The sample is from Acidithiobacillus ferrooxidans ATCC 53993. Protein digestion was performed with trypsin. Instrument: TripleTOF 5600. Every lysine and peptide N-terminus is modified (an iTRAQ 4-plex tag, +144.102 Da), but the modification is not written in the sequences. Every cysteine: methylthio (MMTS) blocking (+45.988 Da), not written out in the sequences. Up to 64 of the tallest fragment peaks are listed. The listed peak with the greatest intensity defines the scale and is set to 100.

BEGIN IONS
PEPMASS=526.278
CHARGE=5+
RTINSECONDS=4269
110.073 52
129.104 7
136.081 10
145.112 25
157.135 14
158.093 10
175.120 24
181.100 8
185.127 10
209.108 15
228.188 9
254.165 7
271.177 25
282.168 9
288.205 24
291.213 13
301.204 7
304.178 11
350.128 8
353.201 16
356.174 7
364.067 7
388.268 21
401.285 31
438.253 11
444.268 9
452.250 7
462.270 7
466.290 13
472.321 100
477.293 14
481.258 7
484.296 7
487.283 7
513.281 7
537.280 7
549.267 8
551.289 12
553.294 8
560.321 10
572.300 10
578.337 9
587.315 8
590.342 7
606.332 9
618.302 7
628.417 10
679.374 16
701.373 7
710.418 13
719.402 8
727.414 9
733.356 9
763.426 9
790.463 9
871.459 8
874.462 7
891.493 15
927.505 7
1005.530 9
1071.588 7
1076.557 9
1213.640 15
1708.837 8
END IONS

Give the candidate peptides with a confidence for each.
HALEGFKTANHDQDM[Oxidation]GVAIIR
Est. probability: 0.99

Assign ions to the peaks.
110.073	imm. H
157.135	int. AL-CO
158.093	y1-NH3
175.120	y1
185.127	int. AL
271.177	y2-NH3
282.168	b1
288.205	y2
353.201	b2
401.285	y3
466.290	b3
472.321	y4
477.293	int. GFK
537.280	b12^3
578.337	int. GFKT
606.332	int. EGFK
618.302	b14^3
628.417	y6
679.374	b10^2